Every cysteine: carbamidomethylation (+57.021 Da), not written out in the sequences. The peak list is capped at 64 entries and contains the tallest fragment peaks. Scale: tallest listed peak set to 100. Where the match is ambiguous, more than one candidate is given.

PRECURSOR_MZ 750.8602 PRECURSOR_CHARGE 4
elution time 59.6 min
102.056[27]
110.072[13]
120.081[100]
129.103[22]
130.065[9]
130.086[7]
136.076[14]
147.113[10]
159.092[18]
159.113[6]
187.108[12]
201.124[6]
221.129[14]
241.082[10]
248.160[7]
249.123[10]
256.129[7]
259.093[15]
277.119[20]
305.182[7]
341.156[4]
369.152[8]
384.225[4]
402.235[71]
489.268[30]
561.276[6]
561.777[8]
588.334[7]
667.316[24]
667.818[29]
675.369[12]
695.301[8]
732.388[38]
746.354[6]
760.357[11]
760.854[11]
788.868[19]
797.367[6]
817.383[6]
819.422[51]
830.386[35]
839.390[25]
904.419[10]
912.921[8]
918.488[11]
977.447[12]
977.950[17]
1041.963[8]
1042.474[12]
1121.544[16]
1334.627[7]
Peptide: SSGHGNTRPINPDWGTFEEVSGSVSPGTK 99%
PTMs: none
Theoretical neutral mass: 2999.4009 Da
Precursor error: +3.6 ppm
Share of listed intensity explained: 94%
Observed mass: 2999.412 Da
Residues whose order the peaks leave open: S1-H4, G5-R8, P9-N11, P12-D13
Assignments:
y1: 147.113
y2: 248.160
y3: 305.182
y4: 402.235
y5: 489.268
y6: 588.334
y7: 675.369
y8: 732.388
y9: 819.422
y10: 918.488
b4: 369.152
b8: 797.367
b11: 1121.544
b11^2+: 561.276
b13^2+: 667.316
b14^2+: 760.357
b15^2+: 788.868
b16^2+: 839.390
b17^2+: 912.921
b18^2+: 977.447
b19^2+: 1041.963
y1-H2O: 129.103
y1-NH3: 130.086
y4-H2O: 384.225
b16-H2O^2+: 830.386
b17-NH3^2+: 904.419
a4: 341.156
precursor-H2O^4+: 746.354
internal VS-CO: 159.113
internal VS: 187.108
internal TF-CO: 221.129
internal EE-H2O: 241.082
internal TF: 249.123
internal PGT: 256.129
internal EE: 259.093
internal FE: 277.119
immonium E: 102.056
immonium H: 110.072
immonium F: 120.081
immonium W: 159.092
b11^2+ isotope: 561.777
b13^2+ isotope: 667.818
b14^2+ isotope: 760.854
b18^2+ isotope: 977.950
b19^2+ isotope: 1042.474

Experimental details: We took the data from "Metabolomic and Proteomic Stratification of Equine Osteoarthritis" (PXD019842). Origin (species): Equus caballus. Recorded for this sample: material: synovial fluid; extract: ProteoMiner depleted. Proteolysis was carried out with trypsin. Instrument = Q Exactive.